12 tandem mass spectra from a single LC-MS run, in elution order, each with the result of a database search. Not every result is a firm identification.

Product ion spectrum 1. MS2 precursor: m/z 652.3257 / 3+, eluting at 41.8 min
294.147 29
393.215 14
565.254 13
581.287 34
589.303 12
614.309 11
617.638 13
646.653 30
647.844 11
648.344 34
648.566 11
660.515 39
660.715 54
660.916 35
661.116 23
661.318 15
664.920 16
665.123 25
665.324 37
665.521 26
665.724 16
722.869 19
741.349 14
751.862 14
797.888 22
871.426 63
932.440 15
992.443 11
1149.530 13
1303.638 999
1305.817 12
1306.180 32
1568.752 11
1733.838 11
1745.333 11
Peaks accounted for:
992.443  y(8)
565.254  y(9)^2 +H
741.349  y(12)^2 +KSH
797.888  y(13)^2 +L
871.426  y(14)^2 +F
581.287  y(14)^3
614.309  y(15)^3 +V
646.653  parent-NH3^3
Putative peptide: NVFLKSHHGEEERPEF
Assignment confidence: 90%
Next best: none close

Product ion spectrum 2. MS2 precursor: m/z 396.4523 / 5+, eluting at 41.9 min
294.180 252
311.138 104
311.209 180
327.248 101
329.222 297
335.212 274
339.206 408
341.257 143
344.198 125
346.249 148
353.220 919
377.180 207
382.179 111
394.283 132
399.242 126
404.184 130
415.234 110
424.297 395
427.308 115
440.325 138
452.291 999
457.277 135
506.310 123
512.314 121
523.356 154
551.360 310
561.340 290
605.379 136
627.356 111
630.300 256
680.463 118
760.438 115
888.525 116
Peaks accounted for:
346.249  y(3) +KAK
561.340  y(5) +SQ
760.438  y(7) +AQ
353.220  b(3) +(pyro)-QKI
452.291  b(4) +V
551.360  b(5) +V
329.222  y(3)-NH3
457.277  y(4)-NH3
335.212  b(3)-H2O
424.297  a(4)
341.257  internal-KIV
344.198  internal-SQK
415.234  internal-SQKA
440.325  internal-KIVV
Putative peptide: (pyro)-QKIVVKVLKAQAQSQKAK
Assignment confidence: 90%
Next best: none close

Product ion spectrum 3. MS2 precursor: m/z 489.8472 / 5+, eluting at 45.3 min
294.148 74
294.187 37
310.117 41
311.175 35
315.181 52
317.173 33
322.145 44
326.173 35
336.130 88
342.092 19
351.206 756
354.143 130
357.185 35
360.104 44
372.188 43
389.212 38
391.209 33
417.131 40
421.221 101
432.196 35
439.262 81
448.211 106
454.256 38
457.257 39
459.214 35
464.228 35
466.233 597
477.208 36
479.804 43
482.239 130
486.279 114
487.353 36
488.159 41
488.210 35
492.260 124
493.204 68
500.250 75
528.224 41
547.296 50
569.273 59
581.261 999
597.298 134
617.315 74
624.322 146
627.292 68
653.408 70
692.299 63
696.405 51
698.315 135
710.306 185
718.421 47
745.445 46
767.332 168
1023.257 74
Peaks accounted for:
351.206  y(3) +FKG
466.233  y(4) +D
581.261  y(5) +D
710.306  y(6) +E
767.332  y(7) +G
354.143  b(3) +DTH
482.239  b(4) +K
569.273  b(5) +S
698.315  b(6) +E
692.299  y(6)-H2O
432.196  y(8)-NH3^2
627.292  y(11)-NH3^2
336.130  b(3)-H2O
464.228  b(4)-H2O
360.104  internal-EDD
417.131  internal-GEDD
Putative peptide: DTHKSEIAHRFKDLGEDDFKG
Assignment confidence: 90%
Next best: none close

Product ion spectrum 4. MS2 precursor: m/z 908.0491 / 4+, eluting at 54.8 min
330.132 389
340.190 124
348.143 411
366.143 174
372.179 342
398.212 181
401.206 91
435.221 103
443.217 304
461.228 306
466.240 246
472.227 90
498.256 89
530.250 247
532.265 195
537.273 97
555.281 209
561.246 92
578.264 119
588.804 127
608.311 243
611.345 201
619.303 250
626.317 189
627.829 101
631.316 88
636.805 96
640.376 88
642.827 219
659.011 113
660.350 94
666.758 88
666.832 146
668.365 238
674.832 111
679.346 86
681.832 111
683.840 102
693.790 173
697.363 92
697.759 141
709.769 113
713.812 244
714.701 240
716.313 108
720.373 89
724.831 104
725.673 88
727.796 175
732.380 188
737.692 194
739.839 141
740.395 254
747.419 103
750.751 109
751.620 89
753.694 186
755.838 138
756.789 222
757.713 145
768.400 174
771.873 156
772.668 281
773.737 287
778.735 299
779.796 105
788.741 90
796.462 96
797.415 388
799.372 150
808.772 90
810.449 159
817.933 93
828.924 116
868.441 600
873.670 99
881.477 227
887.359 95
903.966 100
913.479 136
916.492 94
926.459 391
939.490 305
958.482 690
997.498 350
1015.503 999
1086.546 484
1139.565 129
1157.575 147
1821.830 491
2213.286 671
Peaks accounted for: none
Putative peptide: unidentified

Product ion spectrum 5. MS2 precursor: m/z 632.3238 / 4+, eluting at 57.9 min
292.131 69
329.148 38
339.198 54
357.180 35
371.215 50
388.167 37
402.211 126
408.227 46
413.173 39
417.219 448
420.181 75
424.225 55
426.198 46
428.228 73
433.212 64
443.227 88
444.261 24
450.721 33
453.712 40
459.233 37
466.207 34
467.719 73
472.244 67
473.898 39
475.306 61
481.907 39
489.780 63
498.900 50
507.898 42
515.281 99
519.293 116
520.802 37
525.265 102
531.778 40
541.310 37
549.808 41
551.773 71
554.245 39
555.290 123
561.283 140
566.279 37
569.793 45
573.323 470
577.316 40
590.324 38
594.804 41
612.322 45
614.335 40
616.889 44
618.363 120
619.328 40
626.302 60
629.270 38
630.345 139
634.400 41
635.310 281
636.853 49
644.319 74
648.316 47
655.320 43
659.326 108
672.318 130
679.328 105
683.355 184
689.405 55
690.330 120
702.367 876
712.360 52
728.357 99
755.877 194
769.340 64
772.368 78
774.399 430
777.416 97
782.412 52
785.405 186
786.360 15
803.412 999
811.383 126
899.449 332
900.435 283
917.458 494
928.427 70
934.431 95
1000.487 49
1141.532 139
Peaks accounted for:
417.219  y(4)
573.323  y(5) +R
702.367  y(6) +E
803.412  y(7) +T
402.211  y(7)^2
917.458  y(8) +N
459.233  y(8)^2
566.279  y(10)^2 +DV
644.319  y(12)^2 +VG
424.225  b(3) +FIY
648.316  b(5) +SH
811.383  b(6) +Y
569.793  b(9)^2 +KQA
755.877  b(13)^2
785.405  y(7)-H2O
899.449  y(8)-H2O
900.435  y(8)-NH3
450.721  y(8)-NH3^2
525.265  b(8)-H2O^2
561.283  b(9)-NH3^2
329.148  internal-DVN
388.167  internal-YSH
Putative peptide: FIYSHYKQATVGDVNTERPGML
Assignment confidence: 99%
Next best: none close

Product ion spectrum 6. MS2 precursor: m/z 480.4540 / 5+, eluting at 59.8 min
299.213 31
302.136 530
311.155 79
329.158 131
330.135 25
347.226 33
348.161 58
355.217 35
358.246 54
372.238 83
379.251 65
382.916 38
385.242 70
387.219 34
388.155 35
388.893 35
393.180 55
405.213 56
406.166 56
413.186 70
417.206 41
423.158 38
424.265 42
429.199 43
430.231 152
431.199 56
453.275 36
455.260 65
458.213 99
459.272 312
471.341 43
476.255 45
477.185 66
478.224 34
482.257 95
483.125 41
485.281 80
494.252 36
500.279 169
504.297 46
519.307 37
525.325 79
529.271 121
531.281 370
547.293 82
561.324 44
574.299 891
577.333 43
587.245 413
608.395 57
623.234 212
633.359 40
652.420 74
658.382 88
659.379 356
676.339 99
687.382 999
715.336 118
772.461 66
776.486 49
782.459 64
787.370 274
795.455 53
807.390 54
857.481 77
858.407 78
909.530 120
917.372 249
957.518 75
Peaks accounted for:
302.136  y(3) +PAD
430.231  y(4) +K
531.281  y(5) +T
659.379  y(6) +K
772.461  y(7) +L
909.530  y(8) +H
455.260  y(8)^2
519.307  y(9)^2 +K
633.359  y(11)^2 +EV
587.245  b(5)-H2O
458.213  b(8)-H2O^2
358.246  internal-KTK
388.155  internal-EFE-H2O
405.213  internal-FEK
406.166  internal-EFE
429.199  internal-AEEV
476.255  internal-FEKA
Putative peptide: (ac)-SQAEFEKAAEEVKHLKTKPAD
Assignment confidence: 90%
Next best: none close

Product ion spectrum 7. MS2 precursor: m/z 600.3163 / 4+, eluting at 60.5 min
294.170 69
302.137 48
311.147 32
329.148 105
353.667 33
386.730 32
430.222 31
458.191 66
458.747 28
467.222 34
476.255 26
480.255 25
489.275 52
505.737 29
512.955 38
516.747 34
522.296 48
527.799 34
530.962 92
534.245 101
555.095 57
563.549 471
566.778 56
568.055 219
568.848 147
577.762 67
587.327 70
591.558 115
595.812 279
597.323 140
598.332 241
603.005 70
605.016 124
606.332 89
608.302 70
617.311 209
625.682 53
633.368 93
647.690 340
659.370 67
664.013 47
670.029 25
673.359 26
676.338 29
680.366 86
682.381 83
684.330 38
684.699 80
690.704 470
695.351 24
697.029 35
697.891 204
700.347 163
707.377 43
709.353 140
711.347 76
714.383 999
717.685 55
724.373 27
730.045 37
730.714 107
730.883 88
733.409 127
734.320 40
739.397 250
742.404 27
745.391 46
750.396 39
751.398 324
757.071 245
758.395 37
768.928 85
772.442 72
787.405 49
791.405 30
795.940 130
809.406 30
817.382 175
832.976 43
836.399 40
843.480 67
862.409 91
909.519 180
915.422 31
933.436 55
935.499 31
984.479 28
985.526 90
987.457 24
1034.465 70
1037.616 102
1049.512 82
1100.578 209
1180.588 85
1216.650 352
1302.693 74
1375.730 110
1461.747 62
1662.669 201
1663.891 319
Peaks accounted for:
302.137  y(3) +PAD
659.370  y(6) +KTK
386.730  y(7)^2 +L
909.519  y(8) +H
1037.616  y(9) +K
568.848  y(10)^2 +V
633.368  y(11)^2 +E
697.891  y(12)^2 +E
733.409  y(13)^2 +A
489.275  y(13)^3
768.928  y(14)^2 +A
512.955  y(14)^3
832.976  y(15)^2 +K
647.690  y(17)^3 +FE
690.704  y(18)^3 +E
714.383  y(19)^3 +A
757.071  y(20)^3 +Q
568.055  y(20)^4
329.148  b(3) +(ac)-SQA
458.191  b(4) +E
933.436  b(8)
467.222  b(8)^2
915.422  b(8)-H2O
987.457  b(9)-NH3
595.812  parent-H2O^4
476.255  internal-FEKA
Putative peptide: (ac)-SQAEFEKAAEEVKHLKTKPAD
Assignment confidence: 99%
Next best: none close

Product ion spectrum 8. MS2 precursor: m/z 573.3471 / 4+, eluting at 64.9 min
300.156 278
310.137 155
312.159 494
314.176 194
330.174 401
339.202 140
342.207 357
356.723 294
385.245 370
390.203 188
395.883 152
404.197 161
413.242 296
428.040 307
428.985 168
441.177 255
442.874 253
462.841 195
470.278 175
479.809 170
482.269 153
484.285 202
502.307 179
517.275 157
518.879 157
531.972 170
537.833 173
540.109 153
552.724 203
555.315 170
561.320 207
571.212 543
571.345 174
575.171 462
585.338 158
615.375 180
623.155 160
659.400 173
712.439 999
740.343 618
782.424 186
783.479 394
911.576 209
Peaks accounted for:
502.307  y(4)
712.439  y(6) +PL
356.723  y(6)^2
783.479  y(7) +A
911.576  y(8) +K
342.207  b(3) +IVE
413.242  b(4) +A
484.285  y(4)-H2O
385.245  a(4)
300.156  internal-VEA
314.176  internal-EAL
Putative peptide: IVEALAGKEVAAQVKAPLVLRD
Assignment confidence: 90%
Next best: none close

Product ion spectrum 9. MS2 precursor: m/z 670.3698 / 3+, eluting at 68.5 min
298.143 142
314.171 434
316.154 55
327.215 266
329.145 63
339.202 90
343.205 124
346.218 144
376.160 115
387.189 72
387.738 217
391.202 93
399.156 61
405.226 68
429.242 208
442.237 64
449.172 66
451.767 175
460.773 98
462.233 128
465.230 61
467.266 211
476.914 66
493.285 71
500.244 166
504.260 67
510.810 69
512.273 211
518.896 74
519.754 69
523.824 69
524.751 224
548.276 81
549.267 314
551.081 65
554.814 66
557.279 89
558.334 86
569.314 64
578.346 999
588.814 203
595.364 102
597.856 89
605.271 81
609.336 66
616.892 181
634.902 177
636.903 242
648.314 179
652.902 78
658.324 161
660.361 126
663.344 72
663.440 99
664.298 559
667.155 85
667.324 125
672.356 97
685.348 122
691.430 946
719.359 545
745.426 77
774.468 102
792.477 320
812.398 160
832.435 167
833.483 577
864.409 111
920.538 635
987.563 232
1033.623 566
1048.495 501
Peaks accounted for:
569.314  y(4)
812.398  y(6) +QD
588.814  y(10)^2
316.154  b(3) +DTV
429.242  b(4) +I
833.483  b(7) +KYL
987.563  b(9) +PG
667.324  y(5)-NH3
298.143  b(3)-H2O
Putative peptide: DTVIKYLPGPLQDM(ox)FKK
Assignment confidence: 45%
Next best: DTVLKYLPGPLQDM(ox)FKK (45%)
I/L variants: identical fragment masses.

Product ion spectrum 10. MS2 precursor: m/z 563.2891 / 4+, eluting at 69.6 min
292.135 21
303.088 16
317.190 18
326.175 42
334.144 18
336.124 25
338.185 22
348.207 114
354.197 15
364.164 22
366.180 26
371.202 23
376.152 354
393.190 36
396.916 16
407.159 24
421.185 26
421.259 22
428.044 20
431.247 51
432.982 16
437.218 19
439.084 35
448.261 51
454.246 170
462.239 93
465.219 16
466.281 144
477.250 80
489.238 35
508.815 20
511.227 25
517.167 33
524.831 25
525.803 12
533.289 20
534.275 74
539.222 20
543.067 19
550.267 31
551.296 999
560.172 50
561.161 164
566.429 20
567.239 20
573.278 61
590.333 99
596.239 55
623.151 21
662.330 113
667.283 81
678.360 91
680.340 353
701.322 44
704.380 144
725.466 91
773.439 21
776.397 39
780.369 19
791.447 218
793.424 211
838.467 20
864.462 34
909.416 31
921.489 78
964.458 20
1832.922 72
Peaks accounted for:
454.246  y(4)
551.296  y(5) +P
680.340  y(6) +E
793.424  y(7) +L
864.462  y(8) +A
921.489  y(9) +G
466.281  b(4)
678.360  b(6) +PD
791.447  b(7) +L
437.218  y(4)-NH3
534.275  y(5)-NH3
662.330  y(6)-H2O
776.397  y(7)-NH3
773.439  b(7)-H2O
326.175  internal-LPD
338.185  internal-HSL
348.207  internal-PHI
364.164  internal-EPH
376.152  internal-PYD
407.159  internal-DYGA
477.250  internal-LEPH
489.238  internal-DLPY
596.239  internal-PYDYG
701.322  internal-PDLPYD
Putative peptide: KHSLPDLPYDYGALEPHINA
Assignment confidence: 90%
Next best: none close

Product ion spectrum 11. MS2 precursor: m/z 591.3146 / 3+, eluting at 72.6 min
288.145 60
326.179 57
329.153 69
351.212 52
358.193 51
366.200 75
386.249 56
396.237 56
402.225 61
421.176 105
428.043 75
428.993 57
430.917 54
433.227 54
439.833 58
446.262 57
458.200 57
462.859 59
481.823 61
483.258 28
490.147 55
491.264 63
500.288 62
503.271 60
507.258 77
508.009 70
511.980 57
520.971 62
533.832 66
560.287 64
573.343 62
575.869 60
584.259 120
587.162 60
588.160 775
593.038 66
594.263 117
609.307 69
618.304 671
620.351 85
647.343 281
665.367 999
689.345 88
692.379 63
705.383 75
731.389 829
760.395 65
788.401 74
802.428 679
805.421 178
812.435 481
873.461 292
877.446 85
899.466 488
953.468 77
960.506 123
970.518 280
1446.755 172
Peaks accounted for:
665.367  y(6)
812.435  y(7) +F
899.466  y(8) +S
970.518  y(9) +A
433.227  b(3) +FRE
618.304  b(5) +AN
731.389  b(6) +L
366.200  b(6)^2
802.428  b(7) +A
873.461  b(8) +A
960.506  b(9) +S
647.343  y(6)-H2O
953.468  y(9)-NH3
Putative peptide: FREANLAASFGKSINF
Assignment confidence: 90%
Next best: none close

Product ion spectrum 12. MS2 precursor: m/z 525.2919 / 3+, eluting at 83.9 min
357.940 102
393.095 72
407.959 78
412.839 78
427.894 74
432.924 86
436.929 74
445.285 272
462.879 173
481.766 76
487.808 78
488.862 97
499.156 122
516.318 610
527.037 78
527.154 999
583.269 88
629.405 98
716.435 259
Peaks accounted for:
445.285  y(4)
516.318  y(5) +A
629.405  y(6) +L
716.435  y(7) +S
583.269  b(6)-H2O
Putative peptide: ATLADEVSASLAKQGL
Assignment confidence: 90%
Next best: none close

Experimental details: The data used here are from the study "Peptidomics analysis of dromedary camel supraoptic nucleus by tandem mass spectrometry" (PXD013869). The origin of the sample is Camelus dromedarius. Conditions of this sample: run type: fraction series; material: supraoptic nucleus; setting: winter; extract: aqueous 2,5-dihydroxybenzoic acid extract, C18 HPLC fraction. Peptides analyzed as is, no protease digest. Data were collected on impact HD.